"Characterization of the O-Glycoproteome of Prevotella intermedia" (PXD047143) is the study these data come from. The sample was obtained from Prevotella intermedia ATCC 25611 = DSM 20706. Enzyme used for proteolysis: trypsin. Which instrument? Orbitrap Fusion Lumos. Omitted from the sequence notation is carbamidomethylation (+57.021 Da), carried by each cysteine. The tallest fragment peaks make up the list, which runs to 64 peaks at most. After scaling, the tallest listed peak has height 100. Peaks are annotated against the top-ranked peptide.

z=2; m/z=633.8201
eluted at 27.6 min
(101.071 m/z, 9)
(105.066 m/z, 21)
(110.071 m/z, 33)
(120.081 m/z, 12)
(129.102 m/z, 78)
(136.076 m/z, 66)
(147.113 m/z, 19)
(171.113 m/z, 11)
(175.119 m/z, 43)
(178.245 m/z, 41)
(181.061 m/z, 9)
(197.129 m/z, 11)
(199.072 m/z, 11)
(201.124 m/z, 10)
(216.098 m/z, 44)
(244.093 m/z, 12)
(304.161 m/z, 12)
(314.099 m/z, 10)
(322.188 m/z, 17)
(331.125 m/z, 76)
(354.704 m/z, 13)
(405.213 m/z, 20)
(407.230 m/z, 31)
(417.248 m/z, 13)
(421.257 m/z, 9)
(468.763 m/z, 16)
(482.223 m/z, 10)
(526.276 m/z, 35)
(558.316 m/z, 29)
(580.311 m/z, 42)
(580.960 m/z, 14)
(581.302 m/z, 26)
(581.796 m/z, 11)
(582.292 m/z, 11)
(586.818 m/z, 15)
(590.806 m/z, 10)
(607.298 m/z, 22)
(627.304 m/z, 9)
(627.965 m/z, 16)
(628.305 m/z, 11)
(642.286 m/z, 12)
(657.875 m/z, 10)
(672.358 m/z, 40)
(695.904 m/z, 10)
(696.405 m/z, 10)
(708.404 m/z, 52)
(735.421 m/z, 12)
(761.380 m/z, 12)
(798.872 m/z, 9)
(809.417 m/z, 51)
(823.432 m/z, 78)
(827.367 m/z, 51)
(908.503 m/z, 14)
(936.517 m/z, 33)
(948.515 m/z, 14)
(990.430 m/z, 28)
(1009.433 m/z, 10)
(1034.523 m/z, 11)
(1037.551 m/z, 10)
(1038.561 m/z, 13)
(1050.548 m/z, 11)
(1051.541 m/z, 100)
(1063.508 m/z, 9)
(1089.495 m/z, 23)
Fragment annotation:
ion	m/z
imm Q	101.071
imm Y	136.076
y1	175.119
b2-NH3	199.072
b2	216.098
QD internal	244.093
y2	304.161
b3-NH3	314.099
b3	331.125
y5++	354.704
y3	417.248
y7++	468.763
y8++	526.276
y4	580.311
y9-H2O++	581.302
y9-NH3++	581.796
y9-NH3++ 13C	582.292
y5	708.404
y6	823.432
y7	936.517
y8-NH3	1034.523
y8	1051.541
Peptide: SQDIDKYIER
Assignment confidence: very high
Modified residues: none
Calculated mass: 1265.6252 Da
Explained intensity: 47%
Bonds covered: 8 of 9
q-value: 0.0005
Measured neutral mass: 1265.626 Da
Termini: one end was not made by the enzyme
Residues whose order the peaks leave open: S1-Q2